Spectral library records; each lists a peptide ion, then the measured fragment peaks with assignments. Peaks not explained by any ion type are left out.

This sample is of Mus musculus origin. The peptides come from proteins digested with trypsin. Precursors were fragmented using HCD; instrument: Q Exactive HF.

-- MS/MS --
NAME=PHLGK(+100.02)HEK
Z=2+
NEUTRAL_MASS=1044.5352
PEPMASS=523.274
• 110.072 / 405 immonium H
• 129.103 / 180 y1-H2O
• 130.086 / 89 y1-NH3
• 147.113 / 147 y1
• 207.124 / 183 a2
• 223.155 / 78 int. HL-CO
• 235.119 / 999 b2
• 251.150 / 104 int. HL
• 258.144 / 119 y2-H2O
• 267.108 / 69 int. HE
• 276.155 / 78 y2
• 348.207 / 53 b3
• 413.214 / 149 y3
• 450.221 / 40 b7++
• 465.741 / 56 y7-H2O++
• 474.749 / 312 y7++
• 536.284 / 57 int. HLGK(+100.02)
• 698.347 / 222 y5
• 770.392 / 39 b6
• 793.416 / 49 y6-H2O
• 811.432 / 317 y6
• 948.487 / 54 y7
Reliability: 0.90